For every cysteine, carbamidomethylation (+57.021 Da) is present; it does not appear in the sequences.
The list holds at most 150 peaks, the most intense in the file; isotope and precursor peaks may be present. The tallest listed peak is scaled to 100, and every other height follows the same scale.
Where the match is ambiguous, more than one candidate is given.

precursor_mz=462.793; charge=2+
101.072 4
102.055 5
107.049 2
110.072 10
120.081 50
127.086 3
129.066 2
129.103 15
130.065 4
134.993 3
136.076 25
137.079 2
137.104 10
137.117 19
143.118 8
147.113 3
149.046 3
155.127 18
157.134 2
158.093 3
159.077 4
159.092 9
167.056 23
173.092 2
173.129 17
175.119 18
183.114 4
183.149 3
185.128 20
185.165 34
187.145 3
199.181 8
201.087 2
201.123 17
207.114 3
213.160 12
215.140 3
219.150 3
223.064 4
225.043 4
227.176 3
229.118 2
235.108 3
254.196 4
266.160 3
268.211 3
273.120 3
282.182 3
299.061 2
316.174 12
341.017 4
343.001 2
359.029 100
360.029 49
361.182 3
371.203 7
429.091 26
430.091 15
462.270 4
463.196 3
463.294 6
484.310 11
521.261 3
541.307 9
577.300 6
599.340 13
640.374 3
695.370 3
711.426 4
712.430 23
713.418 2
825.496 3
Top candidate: VLIDSVLR(+10.01) (high, 99%)
Mods: a heavy SILAC label on R8; Calculated mass: 923.5679 Da; Cleavages seen: 5 of 7; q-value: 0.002; From protein: ATP-dependent RNA helicase DHX29 (DHX29, Q7Z478)
Annotation:
mz,ion
185.128,y1
185.165,a2
213.160,b2
484.310,y4
599.340,y5
712.430,y6
825.496,y7

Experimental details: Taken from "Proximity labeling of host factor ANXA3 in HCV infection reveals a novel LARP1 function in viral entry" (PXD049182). Experimental condition: organism: Homo sapiens; hepatitis C virus; strain: Huh7.5; material: cell lysate streptavidin pull-down; extract: biotinylated proteins, streptavidin enrichment, in-gel trypsin digest. Proteolysis was carried out with trypsin. Mass spectrometer Q Exactive, fragmentation HCD.